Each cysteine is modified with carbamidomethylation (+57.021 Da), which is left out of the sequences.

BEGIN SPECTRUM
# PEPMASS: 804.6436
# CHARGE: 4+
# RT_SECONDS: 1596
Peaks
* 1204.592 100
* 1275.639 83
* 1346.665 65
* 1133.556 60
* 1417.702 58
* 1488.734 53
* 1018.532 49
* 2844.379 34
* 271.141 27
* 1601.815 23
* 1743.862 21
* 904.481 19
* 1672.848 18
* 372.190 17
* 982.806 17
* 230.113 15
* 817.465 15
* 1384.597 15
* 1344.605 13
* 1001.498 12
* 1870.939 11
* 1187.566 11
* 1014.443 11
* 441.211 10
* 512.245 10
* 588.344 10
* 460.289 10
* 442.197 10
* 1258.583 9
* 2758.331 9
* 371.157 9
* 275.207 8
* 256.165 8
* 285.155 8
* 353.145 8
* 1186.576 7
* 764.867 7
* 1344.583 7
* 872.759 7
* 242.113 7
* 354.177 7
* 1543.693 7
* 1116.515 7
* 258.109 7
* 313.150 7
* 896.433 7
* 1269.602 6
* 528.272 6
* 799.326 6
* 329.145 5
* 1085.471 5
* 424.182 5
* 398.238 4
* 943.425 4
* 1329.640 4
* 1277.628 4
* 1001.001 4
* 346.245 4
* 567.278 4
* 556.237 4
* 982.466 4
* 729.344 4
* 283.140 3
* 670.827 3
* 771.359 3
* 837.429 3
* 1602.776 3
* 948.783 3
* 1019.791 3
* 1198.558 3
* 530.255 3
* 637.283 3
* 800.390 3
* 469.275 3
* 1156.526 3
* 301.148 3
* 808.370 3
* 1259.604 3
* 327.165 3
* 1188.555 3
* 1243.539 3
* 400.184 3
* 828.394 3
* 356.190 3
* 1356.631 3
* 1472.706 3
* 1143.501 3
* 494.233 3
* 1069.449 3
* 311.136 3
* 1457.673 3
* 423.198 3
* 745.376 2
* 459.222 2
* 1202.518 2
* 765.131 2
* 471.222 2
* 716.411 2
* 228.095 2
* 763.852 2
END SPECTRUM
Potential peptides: {"AAQTSAADQDQKEQAAIAAAAADNSTQQNAKK": "very strong"}
Modified residues: none | Elemental formula: C129H215N43O53 | Theoretical neutral mass: 3214.5450 Da | Cleavages seen: 23 of 31 | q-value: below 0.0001 | Taxon: Sordaria macrospora | Observed mass: 3214.545 Da
Fragment assignments:
int. QT 230.11
int. AAI 256.17
int. EQ 258.11
b3 271.14
y2 275.21
int. AQT-H2O 283.14
int. AAAA 285.16
int. AQT 301.15
int. EQA-H2O 311.14
int. EQA 329.15
y3 346.25
b4-H2O 354.18
b4 372.19
int. EQAA 400.18
b5-H2O 441.21
b5-NH3 442.20
b5 459.22
y4 460.29
b6-H2O 512.25
b6 530.26
y10++ 567.28
y5 588.34
y6 716.41
b15-NH3++ 763.85
precursor-NH3++++ 800.39
y7 817.47
y8 904.48
y28+++ 948.78
y29+++ 982.47
y20++ 1001.00
y9-NH3 1001.50
y9 1018.53
b11-H2O 1069.45
y10-NH3 1116.52
y10 1133.56
b24++ 1156.53
y23++ 1186.58
y11-NH3 1187.57
y11 1204.59
y12-NH3 1258.58
y12 1275.64
y13-NH3 1329.64
b13 1344.61
y13 1346.67
y14 1417.70
y15 1488.73
b15 1543.69
y16 1601.82
y17 1672.85
y28 2844.38

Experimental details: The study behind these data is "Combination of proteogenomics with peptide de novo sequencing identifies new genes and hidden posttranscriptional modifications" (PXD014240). This one is from Sordaria macrospora. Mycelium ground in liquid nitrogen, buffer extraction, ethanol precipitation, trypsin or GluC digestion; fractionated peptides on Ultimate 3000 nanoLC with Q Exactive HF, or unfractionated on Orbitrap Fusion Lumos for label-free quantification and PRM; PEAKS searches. Sample details: strain: R19027 (wild type); genotype: wild type; genome: PRJNA391581; material: mycelium; time: 7 days; medium: BMM liquid medium; method: trypsin digestion, pH 8. Proteolytic enzyme: trypsin.